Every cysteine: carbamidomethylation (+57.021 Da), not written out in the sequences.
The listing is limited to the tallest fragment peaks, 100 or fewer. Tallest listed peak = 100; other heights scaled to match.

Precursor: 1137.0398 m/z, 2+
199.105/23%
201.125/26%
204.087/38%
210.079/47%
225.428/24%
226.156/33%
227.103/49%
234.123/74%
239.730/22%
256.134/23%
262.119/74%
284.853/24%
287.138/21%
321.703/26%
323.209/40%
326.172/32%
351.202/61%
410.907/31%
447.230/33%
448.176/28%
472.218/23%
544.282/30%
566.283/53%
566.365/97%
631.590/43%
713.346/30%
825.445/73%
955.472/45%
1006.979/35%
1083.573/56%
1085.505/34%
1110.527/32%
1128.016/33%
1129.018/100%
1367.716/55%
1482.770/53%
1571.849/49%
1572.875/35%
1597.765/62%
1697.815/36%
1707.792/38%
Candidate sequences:
- NFGEEVDDGNLKELFSQFGK (confidence 90%)
Modified residues: none | Monoisotopic mass: 2272.0648 Da | Precursor mass error: +0.1 ppm | Protein match: Polyadenylate-binding protein (Pabpc4, Q6PHQ9) | Location: 197-216 | Organism: Mus musculus | Precursor neutral mass: 2272.065 Da | Order not fixed by the main ion series: N1-F2, G3-E4, E5-V6, G9-L11, E13-L14, S16-Q17, F18-K20
Fragment assignments:
262.119  b2
234.123  a2
1597.765  y14
351.202  y3
1083.573  y9
1367.716  y12
566.283  y5
1482.770  y13
955.472  y8
1707.792  b15
1128.016  prec-H2O++
713.346  y6
448.176  b4

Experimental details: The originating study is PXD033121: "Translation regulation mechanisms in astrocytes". Sample source (organism): Mus musculus. Digestion: trypsin. Instrument = Q Exactive HF; fragmentation = HCD.